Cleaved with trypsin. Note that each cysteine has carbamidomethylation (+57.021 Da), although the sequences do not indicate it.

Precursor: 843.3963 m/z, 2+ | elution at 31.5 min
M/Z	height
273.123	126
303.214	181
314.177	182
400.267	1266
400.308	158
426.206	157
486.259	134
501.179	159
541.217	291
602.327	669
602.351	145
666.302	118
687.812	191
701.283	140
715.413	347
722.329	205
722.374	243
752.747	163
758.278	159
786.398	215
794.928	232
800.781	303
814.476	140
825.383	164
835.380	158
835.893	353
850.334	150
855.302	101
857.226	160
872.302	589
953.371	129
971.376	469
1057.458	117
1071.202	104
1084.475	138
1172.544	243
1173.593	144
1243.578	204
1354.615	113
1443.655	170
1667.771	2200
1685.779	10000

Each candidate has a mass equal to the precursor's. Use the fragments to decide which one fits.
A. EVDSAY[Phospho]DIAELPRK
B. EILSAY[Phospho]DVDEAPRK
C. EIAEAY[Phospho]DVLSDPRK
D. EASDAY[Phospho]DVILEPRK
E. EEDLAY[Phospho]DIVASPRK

Answer: C (EIAEAY[Phospho]DVLSDPRK).

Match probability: 99%
Peak identities:
303.214 → y2
400.267 → y3
602.327 → y5
715.413 → y6
814.476 → y7
1172.544 → y9
1243.578 → y10
1443.655 → y12
722.329 → y12++
314.177 → b3
872.302 → b7
971.376 → b8
1084.475 → b9
1354.615 → y11-H2O
953.371 → b8-H2O
1685.779 → p